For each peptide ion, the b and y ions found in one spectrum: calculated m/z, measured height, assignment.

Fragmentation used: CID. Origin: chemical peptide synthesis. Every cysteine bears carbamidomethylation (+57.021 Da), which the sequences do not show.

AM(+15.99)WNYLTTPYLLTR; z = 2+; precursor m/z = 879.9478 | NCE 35
> 276.167,3 <y2>
> 389.251,8 <y3>
> 405.159,3 <b3>
> 502.335,7 <y4>
> 519.202,5 <b4>
> 665.398,11 <y5>
> 682.265,25 <b5>
> 762.451,100 <y6>
> 770.912,21 <y12++>
> 795.349,23 <b6>
> 844.429,4 <y13++>
> 863.499,55 <y7>
> 896.397,7 <b7>
> 964.546,74 <y8>
> 997.445,16 <b8>
> 1077.630,63 <y9>
> 1094.498,1 <b9>
> 1240.694,17 <y10>
> 1257.561,2 <b10>
> 1354.737,11 <y11>
> 1370.645,5 <b11>
> 1483.729,4 <b12>
> 1540.816,9 <y12>
> 1584.777,1 <b13>

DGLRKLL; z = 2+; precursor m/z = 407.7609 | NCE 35
> 132.102,2 <y1>
> 245.186,3 <y2>
> 321.737,2 <y5++>
> 342.214,26 <b6++>
> 350.247,100 <y6++>
> 442.241,1 <b4>
> 529.382,2 <y4>
> 570.336,8 <b5>
> 683.420,3 <b6>

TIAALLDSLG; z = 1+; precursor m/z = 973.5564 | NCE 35
> 470.297,3 <b5>
> 583.381,8 <b6>
> 617.350,3 <y6>
> 688.388,3 <y7>
> 698.408,15 <b7>
> 759.425,3 <y8>
> 785.440,41 <b8>
> 898.524,100 <b9>